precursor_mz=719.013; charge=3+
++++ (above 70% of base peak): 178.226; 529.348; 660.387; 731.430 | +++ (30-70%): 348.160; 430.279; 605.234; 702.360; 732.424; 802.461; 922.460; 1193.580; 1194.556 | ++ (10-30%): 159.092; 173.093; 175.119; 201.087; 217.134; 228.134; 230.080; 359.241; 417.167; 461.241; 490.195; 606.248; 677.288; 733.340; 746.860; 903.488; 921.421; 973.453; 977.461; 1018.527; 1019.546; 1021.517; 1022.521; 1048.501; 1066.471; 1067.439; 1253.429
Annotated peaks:
y1 +R: 175.119
y3 +LA: 359.241
y4 +A: 430.279
y5 +V: 529.348
y6 +M: 660.387
y7 +A: 731.430
y8 +A: 802.461
y10 +DT: 1018.527
b3 +AVG: 228.134
b11: 1066.471
Sequence: AVGVFM(ox)EGGSDADTAAMVALAR
Match probability: 90%
Modifications: oxidation on M6; Molecular formula: C90H147N25O32S2; Theoretical neutral mass: 2154.0085 Da; Protein: Uncharacterized protein (I4F81_001982, A0ACC3BPG3); Stretches of unproven order: A1-G3, V4-D11, D13-T14, L20-A21

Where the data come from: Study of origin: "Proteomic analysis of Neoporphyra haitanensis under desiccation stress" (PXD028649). Material from Pyropia haitanensis was analysed. The sample: material: thalli; treatment: hydrated (control). Peptides were produced with trypsin as the protease. Instrument: Orbitrap Fusion Lumos, HCD.